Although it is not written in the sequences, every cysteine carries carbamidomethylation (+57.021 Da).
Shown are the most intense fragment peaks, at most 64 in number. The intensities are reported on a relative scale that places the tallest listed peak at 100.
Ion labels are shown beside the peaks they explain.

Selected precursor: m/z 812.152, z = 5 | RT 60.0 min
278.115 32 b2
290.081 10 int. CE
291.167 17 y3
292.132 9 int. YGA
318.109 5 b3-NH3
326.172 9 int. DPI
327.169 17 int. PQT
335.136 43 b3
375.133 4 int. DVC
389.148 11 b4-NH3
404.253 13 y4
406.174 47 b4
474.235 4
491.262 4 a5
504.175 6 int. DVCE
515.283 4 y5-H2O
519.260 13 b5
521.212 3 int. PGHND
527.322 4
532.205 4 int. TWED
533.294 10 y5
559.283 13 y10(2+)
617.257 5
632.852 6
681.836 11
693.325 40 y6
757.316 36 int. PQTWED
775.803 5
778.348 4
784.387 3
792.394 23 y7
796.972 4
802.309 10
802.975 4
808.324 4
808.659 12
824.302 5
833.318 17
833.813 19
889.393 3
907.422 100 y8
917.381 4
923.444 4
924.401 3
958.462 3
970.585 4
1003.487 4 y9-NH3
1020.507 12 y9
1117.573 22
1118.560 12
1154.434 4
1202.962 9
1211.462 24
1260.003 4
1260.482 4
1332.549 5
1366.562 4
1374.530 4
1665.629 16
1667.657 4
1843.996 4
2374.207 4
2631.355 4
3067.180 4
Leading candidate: NYGAIPQTWEDPGHNDKHTGCCGDNDPIDVCEIGSK (prob. 0.90)
Modified residues: only the fixed ones | Cleavages seen: 12 of 35 | Observed mass: 4055.724 Da

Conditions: Biological source: Homo sapiens. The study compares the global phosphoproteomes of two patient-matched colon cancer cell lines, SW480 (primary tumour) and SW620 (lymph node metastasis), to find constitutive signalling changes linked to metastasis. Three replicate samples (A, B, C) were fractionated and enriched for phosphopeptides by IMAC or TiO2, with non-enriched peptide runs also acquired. Fragmentation mode: HCD.